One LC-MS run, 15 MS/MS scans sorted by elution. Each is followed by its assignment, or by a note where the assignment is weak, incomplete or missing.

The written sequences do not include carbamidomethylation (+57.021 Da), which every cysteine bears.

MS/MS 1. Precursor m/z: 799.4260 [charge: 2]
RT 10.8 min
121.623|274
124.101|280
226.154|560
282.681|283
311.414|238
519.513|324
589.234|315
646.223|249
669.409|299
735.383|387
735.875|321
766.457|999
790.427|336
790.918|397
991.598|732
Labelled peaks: 226.15 [y2-H2O] | 589.23 [b8-H2O] | 669.41 [y6] | 766.46 [y7] | 790.43 [prec-H2O^2] | 790.92 [prec-NH3^2] | 991.60 [y9]
Rank 1: GSGGFGGSPKPTAPRPK
Estimated probability: 60%
Close rivals: other (prob. 40%)

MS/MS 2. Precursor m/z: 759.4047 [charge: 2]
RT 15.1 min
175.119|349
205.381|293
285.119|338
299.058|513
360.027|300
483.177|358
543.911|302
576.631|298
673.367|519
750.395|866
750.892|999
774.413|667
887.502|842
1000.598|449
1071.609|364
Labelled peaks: 175.12 [y1] | 285.12 [b3-H2O] | 673.37 [y7] | 750.40 [prec-H2O^2] | 750.89 [prec-NH3^2] | 774.41 [y8] | 887.50 [y9] | 1000.60 [y10] | 1071.61 [y11]
Rank 1: QSSGSALLTGNAGAKR
Estimated probability: 90%

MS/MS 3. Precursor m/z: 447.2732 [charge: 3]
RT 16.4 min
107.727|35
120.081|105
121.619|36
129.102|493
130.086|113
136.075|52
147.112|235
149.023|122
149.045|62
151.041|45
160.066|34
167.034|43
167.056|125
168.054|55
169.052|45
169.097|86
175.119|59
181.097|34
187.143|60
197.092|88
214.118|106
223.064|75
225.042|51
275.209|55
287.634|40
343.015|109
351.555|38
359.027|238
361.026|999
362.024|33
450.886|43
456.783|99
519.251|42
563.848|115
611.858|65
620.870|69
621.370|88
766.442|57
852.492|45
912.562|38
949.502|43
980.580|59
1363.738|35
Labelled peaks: 129.10 [y1-H2O] | 130.09 [y1-NH3] | 147.11 [y1] | 197.09 [b2-NH3] | 214.12 [b2] | 275.21 [y2] | 456.78 [y8^2] | 563.85 [y10^2] | 611.86 [y11-H2O^2] | 620.87 [y11^2] | 621.37 [y11^2 13C] | 912.56 [y8]
Rank 1: VNTLVRPDGLKK
Estimated probability: 90%

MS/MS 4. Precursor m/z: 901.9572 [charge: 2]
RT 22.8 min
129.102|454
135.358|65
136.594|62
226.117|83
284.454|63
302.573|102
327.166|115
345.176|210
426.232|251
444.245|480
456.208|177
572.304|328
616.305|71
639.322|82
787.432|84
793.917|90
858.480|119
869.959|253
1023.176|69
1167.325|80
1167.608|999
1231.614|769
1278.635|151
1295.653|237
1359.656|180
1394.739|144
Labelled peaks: 226.12 [int. QP] | 327.17 [b3-H2O] | 345.18 [b3] | 426.23 [b4-H2O] | 444.25 [b4] | 572.30 [b5] | 616.31 [y11^2] | 787.43 [y7] | 793.92 [y14^2] | 858.48 [y8] | 869.96 [prec-CH4SO^2] | 1167.61 [y11-CH4SO] | 1231.61 [y11] | 1359.66 [y12] | 1394.74 [y13-CH4SO]
Rank 1: TDKVQPM[Oxidation]EANIASVQR
Estimated probability: 90%

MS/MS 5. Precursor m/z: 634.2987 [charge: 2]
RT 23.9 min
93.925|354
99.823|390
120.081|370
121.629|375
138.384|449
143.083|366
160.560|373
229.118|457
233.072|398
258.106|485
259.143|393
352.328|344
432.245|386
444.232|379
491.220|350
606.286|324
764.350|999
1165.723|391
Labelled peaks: 120.08 [imm F] | 143.08 [b2] | 258.11 [b3] | 259.14 [y2-NH3] | 606.29 [y6] | 764.35 [y8]
Rank 1: AADFVSAGSGETR
Estimated probability: 90%

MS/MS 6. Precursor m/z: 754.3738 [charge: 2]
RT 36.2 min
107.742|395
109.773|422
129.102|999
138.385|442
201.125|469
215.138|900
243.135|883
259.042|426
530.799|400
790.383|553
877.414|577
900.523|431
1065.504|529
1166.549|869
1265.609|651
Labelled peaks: 201.13 [int. VT] | 215.14 [a2] | 243.14 [b2] | 790.38 [y7] | 877.41 [y8] | 1065.50 [y10] | 1166.55 [y11] | 1265.61 [y12]
Rank 1: IEVTSTSGAVCVER
Estimated probability: 90%

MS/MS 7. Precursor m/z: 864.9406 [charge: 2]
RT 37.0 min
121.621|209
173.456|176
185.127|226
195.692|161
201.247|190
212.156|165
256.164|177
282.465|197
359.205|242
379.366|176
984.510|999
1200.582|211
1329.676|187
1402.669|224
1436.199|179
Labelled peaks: 185.13 [b2] | 256.16 [b3] | 359.21 [y3] | 984.51 [y9] | 1200.58 [y11] | 1402.67 [y13]
Rank 1: IAAATTTDPTDLQAPSR
Estimated probability: 90%

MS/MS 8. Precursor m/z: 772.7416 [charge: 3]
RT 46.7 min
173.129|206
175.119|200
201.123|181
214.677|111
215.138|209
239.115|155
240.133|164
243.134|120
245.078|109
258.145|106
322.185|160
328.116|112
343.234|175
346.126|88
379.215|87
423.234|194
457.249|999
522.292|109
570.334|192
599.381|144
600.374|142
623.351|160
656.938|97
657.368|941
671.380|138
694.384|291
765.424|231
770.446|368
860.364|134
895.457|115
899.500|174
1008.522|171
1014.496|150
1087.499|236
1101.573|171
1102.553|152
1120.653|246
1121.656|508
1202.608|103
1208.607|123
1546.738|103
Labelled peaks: 173.13 [a2] | 175.12 [y1] | 201.12 [b2] | 215.14 [int. IT] | 240.13 [b3-H2O] | 243.13 [int. EI] | 245.08 [int. DE] | 258.15 [b3] | 343.23 [int. TIK] | 457.25 [y4] | 570.33 [y5] | 657.37 [y6] | 770.45 [y7] | 899.50 [y8] | 1101.57 [y10] | 1202.61 [y11] | 1546.74 [b15]
Rank 1: VTGITIKGENTTSDEISIPNAR
Estimated probability: 90%

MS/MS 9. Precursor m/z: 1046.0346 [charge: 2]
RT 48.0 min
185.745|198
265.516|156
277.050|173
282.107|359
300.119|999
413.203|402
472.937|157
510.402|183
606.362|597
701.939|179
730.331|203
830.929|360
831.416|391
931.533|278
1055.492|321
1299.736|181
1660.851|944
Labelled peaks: 300.12 [b3-H2O] | 413.20 [b4-H2O] | 606.36 [y5] | 830.93 [y16^2] | 931.53 [y8] | 1660.85 [y16]
Rank 1: [Acetyl]-SSTIPTTSGGTQPLDPYKAK
Estimated probability: 60%
Close rivals: other (prob. 40%)

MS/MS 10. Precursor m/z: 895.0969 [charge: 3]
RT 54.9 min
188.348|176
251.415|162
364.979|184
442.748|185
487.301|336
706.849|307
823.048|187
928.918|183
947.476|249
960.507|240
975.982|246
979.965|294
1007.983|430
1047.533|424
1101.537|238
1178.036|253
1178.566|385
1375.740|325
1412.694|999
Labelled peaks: 487.30 [y4] | 706.85 [y13^2] | 960.51 [y9] | 1007.98 [y20^2] | 1047.53 [y10] | 1178.04 [y23^2] | 1178.57 [y11] | 1412.69 [y13]
Rank 1: TVQGPWGGGNAM[Oxidation]VPHMSGTSIDAQIR
Estimated probability: 90%

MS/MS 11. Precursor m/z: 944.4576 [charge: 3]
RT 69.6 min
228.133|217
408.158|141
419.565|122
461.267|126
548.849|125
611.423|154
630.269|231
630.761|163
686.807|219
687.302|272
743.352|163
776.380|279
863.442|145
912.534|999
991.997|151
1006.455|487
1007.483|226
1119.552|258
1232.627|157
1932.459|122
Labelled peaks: 228.13 [b2] | 408.16 [int. PYM[Oxidation]] | 461.27 [y4] | 776.38 [y7] | 1006.46 [y9] | 1119.55 [y10] | 1232.63 [y11]
Rank 1: INPYM[Oxidation]TNPCHIELILTEGEESVQK
Estimated probability: 90%

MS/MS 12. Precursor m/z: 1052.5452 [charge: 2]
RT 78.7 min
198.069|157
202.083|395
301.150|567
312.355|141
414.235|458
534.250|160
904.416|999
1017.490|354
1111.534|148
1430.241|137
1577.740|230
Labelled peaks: 202.08 [b2] | 301.15 [b3] | 414.24 [b4] | 534.25 [y5] | 904.42 [y8] | 1017.49 [y9] | 1577.74 [y14]
Rank 1: SNVIIFEQGVLPCISNEGK
Estimated probability: 90%

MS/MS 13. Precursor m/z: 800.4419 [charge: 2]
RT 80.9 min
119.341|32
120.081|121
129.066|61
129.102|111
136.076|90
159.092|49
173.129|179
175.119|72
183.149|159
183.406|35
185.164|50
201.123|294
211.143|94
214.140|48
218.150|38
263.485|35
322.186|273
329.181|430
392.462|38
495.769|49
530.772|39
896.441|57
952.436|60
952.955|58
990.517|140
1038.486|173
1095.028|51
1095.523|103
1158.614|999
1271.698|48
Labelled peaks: 120.08 [imm F] | 173.13 [a2] | 175.12 [y1] | 183.15 [int. IP-CO] | 201.12 [b2] | 211.14 [int. IP] | 322.19 [y2] | 329.18 [b3] | 495.77 [y8^2] | 990.52 [y8] | 1158.61 [y10] | 1271.70 [y11]
Rank 1: SLQIPAPTLELDFR
Estimated probability: 90%

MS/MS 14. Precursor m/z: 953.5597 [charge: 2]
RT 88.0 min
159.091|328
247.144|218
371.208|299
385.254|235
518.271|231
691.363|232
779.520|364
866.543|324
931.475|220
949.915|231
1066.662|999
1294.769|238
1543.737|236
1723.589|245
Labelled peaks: 159.09 [imm W] | 371.21 [b3] | 385.25 [y3] | 779.52 [y7] | 866.54 [y8] | 1066.66 [y10]
Rank 1: LAWLENILSSPIIAPIR
Estimated probability: 90%

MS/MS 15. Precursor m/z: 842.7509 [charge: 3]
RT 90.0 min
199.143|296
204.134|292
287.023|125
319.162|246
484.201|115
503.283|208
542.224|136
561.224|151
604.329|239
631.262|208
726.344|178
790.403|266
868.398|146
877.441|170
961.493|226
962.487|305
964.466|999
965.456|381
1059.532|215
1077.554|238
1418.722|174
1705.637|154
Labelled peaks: 204.13 [y2] | 319.16 [y3] | 503.28 [y5] | 542.22 [b6-H2O] | 604.33 [y6] | 631.26 [b7] | 726.34 [b8-H2O] | 790.40 [y7] | 877.44 [y8] | 964.47 [y9] | 1059.53 [y10-H2O] | 1077.55 [y10]
Rank 1: ASEGTNALVSALGDYISSWTALDGK
Estimated probability: 90%

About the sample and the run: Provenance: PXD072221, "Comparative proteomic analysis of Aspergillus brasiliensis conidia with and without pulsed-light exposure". The biological material was derived from Aspergillus brasiliensis CBS 101740. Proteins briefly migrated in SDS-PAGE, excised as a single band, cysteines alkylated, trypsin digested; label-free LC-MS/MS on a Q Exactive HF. The sample: strain: CBS 101740; material: conidia; treatment: pulsed light; dose: 1.24 J/cm2. Proteins were digested with trypsin. Note that the instrument was Q Exactive HF.